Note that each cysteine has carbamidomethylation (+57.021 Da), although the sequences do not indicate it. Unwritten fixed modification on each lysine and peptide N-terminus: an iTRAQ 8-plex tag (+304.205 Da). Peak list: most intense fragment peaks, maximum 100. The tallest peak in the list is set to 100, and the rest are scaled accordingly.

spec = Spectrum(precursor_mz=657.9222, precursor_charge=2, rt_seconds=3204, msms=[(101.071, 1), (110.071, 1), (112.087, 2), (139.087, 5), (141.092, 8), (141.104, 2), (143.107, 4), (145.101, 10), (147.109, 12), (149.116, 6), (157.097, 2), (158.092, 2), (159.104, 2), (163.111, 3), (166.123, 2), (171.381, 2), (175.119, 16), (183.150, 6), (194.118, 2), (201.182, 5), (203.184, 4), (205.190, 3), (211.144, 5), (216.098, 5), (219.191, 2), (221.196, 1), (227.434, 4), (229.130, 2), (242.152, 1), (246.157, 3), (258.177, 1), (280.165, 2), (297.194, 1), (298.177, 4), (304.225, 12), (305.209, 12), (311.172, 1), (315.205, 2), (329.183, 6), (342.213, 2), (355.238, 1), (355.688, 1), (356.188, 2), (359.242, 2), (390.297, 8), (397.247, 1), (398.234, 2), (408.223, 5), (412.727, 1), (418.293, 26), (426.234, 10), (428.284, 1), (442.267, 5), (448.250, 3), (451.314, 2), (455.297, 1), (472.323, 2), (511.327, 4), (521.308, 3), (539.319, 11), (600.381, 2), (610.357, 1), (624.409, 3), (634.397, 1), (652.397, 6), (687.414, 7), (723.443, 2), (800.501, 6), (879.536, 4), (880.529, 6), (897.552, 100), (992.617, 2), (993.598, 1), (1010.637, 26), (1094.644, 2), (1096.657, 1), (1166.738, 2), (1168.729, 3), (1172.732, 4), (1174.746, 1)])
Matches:
#1 IPLSQLLAR (99%)
Theoretical neutral mass: 1313.8338 Da
Measured neutral mass: 1313.830 Da
Fragment assignments:
- imm Q, 101.071
- imm R-17, 112.087
- y1-17, 158.092
- y1, 175.119
- internal PL-28, 183.150
- internal PL, 211.144
- internal SQ, 216.098
- y2-17, 229.130
- internal QL, 242.152
- y2, 246.157
- internal PLS-18, 280.165
- internal PLS, 298.177
- internal LSQ-18, 311.172
- internal LSQ, 329.183
- y3-17, 342.213
- y3, 359.242
- a1, 390.297
- b1, 418.293
- internal PLSQ, 426.234
- internal LSQL, 442.267
- y4-17, 455.297
- y4, 472.323
- internal PLSQL, 539.319
- y5, 600.381
- y6, 687.414
- y7, 800.501
- y8-18, 879.536
- y8-17, 880.529
- y8, 897.552

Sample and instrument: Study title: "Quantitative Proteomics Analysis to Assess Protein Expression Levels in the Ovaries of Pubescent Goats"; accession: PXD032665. The sample derives from Capra hircus. Sample details: strain: Anhui white goat; material: ovary; itraq mix: prepubertal and pubertal ovaries. Digestion was done with trypsin. Source instrument: Q Exactive HF.